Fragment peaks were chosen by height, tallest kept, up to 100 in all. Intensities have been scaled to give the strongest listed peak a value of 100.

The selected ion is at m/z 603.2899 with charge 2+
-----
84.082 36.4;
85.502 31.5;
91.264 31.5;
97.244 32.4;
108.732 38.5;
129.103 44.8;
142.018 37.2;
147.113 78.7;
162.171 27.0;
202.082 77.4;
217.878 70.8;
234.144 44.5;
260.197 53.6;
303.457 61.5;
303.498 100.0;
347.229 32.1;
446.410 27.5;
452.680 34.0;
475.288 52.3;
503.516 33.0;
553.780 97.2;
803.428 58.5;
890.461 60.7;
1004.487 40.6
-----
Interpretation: SNNSDNVQLSK [very high, 99%]
Modified residues: none
Chemical formula: C47H80N16O21
Theoretical neutral mass: 1204.5684 Da
Precursor error: -2.6 ppm
Matched intensity: 40%
Source protein: YTH domain-containing protein 1 (Ythdc1, Q9VZQ1)
Residues: 261-271
Neutral mass: 1204.565 Da
Stretches of unproven order: S1-N2, D5-V7
Fragment assignments:
mz,ion
84.082,K-NH3 immonium
129.103,y1-H2O
147.113,y1
202.082,b2
234.144,y2
347.229,y3
475.288,y4
803.428,y7
890.461,y8

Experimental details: The sample was obtained from Drosophila melanogaster. Recorded for this sample: material: cultured cells; medium: Schneider's Drosophila medium; time: 48 h. The enzyme used for digestion was trypsin. For these measurements the instrument was Q Exactive HF and fragmentation was done by HCD.